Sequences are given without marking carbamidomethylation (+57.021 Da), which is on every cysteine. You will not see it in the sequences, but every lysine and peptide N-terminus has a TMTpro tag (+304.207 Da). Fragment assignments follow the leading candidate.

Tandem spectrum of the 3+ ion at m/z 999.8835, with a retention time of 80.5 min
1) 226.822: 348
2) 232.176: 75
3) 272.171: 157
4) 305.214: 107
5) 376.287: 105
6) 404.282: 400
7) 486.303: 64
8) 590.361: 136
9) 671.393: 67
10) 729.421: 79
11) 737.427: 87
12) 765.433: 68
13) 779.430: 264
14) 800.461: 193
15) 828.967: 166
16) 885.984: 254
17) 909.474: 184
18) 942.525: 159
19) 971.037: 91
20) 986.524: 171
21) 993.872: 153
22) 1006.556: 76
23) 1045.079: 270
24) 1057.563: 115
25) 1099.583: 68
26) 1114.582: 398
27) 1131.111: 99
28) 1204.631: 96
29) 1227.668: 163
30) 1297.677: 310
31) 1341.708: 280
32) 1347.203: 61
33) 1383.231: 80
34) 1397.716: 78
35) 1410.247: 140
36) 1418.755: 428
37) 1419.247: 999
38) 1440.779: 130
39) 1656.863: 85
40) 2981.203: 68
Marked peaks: {"y2 +PR": 272.17, "y4 +TI": 486.30, "y7 +GSV": 729.42, "y8 +A": 800.46, "y10 +GE": 986.52, "y11 +A": 1057.56, "y12 +G": 1114.58, "y13 +L": 1227.67, "y14 +N": 1341.71, "y15 +V": 1440.78, "y17 +SE": 1656.86, "y18^2 +K": 1045.08, "y20^2 +GD": 1131.11, "y21^2 +F": 1204.63, "y22^2 +W": 1297.68, "b1 +V": 404.28, "b2 +W": 590.36, "b3 +F": 737.43, "b5 +GD": 909.47, "b6^2 +K": 671.39, "b8^2 +SE": 779.43, "b9^2 +V": 828.97, "b10^2 +N": 885.98, "b11^2 +L": 942.53, "b12^2 +G": 971.04, "b13^2 +A": 1006.56, "b15^2 +GE": 1099.58, "a1": 376.29, "prec-18^3": 993.87, "intact tag": 305.21}
Likeliest peptide: VWFGDKSEVNLGAGEAGSVTIPR, probability 99%
Mods: only the fixed ones
Mass error: +2.3 ppm
Share of listed intensity explained: 68%
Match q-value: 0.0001
Order not shown by the fragments: G4-D5, S7-E8, G14-E15, G17-V19, T20-I21, P22-R23

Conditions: Proteolysis was carried out with trypsin. Source instrument: Orbitrap Fusion Lumos.